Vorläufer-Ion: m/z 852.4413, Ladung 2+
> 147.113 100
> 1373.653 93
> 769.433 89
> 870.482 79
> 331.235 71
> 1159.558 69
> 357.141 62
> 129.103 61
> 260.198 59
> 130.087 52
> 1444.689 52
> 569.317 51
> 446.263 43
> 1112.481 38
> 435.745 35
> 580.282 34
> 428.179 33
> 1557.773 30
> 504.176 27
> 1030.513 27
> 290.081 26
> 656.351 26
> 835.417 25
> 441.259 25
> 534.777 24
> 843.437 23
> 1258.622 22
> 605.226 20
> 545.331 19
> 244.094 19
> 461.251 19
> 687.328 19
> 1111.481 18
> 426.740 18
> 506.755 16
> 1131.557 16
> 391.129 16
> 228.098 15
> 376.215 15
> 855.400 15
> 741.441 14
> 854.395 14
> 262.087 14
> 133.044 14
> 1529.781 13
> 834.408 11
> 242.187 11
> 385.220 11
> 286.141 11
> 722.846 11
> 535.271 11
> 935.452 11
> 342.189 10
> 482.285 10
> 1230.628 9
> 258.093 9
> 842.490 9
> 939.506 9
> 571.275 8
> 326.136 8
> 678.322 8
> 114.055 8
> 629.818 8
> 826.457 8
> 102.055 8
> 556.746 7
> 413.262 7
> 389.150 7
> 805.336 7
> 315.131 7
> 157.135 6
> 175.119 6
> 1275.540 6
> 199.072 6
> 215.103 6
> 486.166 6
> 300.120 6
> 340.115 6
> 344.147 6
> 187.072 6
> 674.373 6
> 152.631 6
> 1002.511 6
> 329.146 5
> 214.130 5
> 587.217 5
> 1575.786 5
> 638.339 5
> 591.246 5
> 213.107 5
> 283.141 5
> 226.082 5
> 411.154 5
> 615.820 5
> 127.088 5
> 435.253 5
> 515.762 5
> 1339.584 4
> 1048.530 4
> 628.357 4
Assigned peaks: 102.055 immonium E, 129.103 y1-H2O+, 130.087 y1-NH3+, 133.044 immonium C(cam), 147.113 y1+, 187.072 internal DA, 214.130 b1+, 215.103 internal VD, 242.187 y2-H2O+, 260.198 y2+, 262.087 internal TC[+57.0215], 286.141 internal VDA, 290.081 internal C[+57.0215]E, 326.136 internal EVD-H2O, 331.235 y3+, 342.189 b2+, 344.147 internal EVD, 389.150 internal C[+57.0215]EV, 391.129 internal TC[+57.0215]E, 413.262 a3+, 426.740 b7-H2O++, 435.745 b7++, 441.259 b3+, 446.263 y4+, 504.176 internal C[+57.0215]EVD, 506.755 b8-H2O++, 515.762 b8++, 545.331 y5+, 569.317 b4+, 571.275 b9-H2O++, 580.282 b9++, 628.357 a5+, 629.818 b10++, 638.339 b5-H2O+, 656.351 b5+, 674.373 y6+, 678.322 b11-H2O++, 687.328 b11++, 722.846 b12++, 741.441 a6+, 769.433 b6+, 834.408 y7+, 842.490 a7+, 843.437 p-H2O++, 870.482 b7+, 935.452 y8+, 1002.511 a8+, 1030.513 b8+, 1048.530 y9+, 1131.557 a9+, 1159.558 b9+, 1230.628 a10+, 1258.622 b10+, 1373.653 b11+, 1444.689 b12+, 1529.781 a13+, 1557.773 b13+
Top candidate: [+57.0215]-RQVQSLTC[+57.0215]EVDALK 0.65

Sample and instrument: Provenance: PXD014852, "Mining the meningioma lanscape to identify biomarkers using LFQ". This sample is of Homo sapiens origin. Sample conditions: material: brain tumor tissue; clinical group: meningioma. The protease used was trypsin. MS2 spectra: HCD, acquired on Q Exactive.